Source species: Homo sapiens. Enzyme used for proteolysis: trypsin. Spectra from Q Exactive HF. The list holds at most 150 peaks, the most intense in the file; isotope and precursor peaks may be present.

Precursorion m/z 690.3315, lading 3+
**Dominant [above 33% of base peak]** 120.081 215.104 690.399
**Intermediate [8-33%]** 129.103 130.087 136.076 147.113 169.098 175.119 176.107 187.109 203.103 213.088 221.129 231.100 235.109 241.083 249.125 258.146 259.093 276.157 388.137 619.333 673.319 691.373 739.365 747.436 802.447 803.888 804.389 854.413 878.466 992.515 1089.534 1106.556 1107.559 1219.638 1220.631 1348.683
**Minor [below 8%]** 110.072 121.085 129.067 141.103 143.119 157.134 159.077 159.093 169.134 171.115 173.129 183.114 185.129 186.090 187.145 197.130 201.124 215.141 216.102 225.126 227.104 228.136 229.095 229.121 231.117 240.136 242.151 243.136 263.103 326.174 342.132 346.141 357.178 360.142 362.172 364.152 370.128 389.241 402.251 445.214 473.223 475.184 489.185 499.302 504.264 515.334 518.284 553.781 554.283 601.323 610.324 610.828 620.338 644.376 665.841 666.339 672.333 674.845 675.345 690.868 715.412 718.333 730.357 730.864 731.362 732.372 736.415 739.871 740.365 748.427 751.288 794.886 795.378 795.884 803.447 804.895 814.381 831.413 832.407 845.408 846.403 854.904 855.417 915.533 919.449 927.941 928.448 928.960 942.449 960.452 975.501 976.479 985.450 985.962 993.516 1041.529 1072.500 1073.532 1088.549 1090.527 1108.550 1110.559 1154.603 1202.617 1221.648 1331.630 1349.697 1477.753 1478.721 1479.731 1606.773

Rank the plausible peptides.
VDFTEEEINNMKTELEK (0.99)

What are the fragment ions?
- 147.113: y1
- 276.157: y2
- 389.241: y3
- 518.284: y4
- 619.333: y5
- 878.466: y7
- 992.515: y8
- 1106.556: y9
- 553.781: y9²⁺
- 1219.638: y10
- 610.324: y10²⁺
- 1348.683: y11
- 674.845: y11²⁺
- 739.365: y12²⁺
- 1606.773: y13
- 803.888: y13²⁺
- 854.413: y14²⁺
- 927.941: y15²⁺
- 215.104: b2
- 362.172: b3
- 129.103: y1-H2O
- 130.087: y1-NH3
- 258.146: y2-H2O
- 601.323: y5-H2O
- 1088.549: y9-H2O
- 1089.534: y9-NH3
- 1202.617: y10-NH3
- 665.841: y11-H2O²⁺
- 730.357: y12-H2O²⁺
- 794.886: y13-H2O²⁺
- 845.408: y14-H2O²⁺
- 445.214: b4-H2O
- 187.109: a2
- 203.103: int TE-CO
- 213.088: int TE-H2O
- 215.141: int EI-CO
- 221.129: int FT-CO
- 225.126: int EI-H2O
- 228.136: int IN
- 229.095: int NN
- 231.100: int TE
- 235.109: int DF-CO
- 241.083: int EE-H2O
- 243.136: int EI
- 249.125: int FT
- 259.093: int EE
- 263.103: int DF
- 342.132: int TEE-H2O
- 346.141: int DFT-H2O
- 357.178: int EIN
- 360.142: int TEE
- 364.152: int DFT
- 370.128: int EEE-H2O
- 388.137: int EEE
- 473.223: int INNM
- 489.185: int TEEE
- 120.081: imm. F
- 121.085: imm. F iso1
- 554.283: y9²⁺ iso1
- 610.828: y10²⁺ iso1
- 620.338: y5 iso1
- 666.339: y11-H2O²⁺ iso1
- 675.345: y11²⁺ iso1
- 730.864: y12-H2O²⁺ iso1
- 731.362: y12-H2O²⁺ iso2
- 739.871: y12²⁺ iso1
- 804.389: y13²⁺ iso1
- 804.895: y13²⁺ iso2
- 928.448: y15²⁺ iso1
- 993.516: y8 iso1
- 1107.559: y9 iso1
- 1220.631: y10 iso1
- 1349.697: y11 iso1

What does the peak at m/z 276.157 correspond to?
What appears at m/z 276.157 is y2, namely the last 2 residues (EK), charge 1+.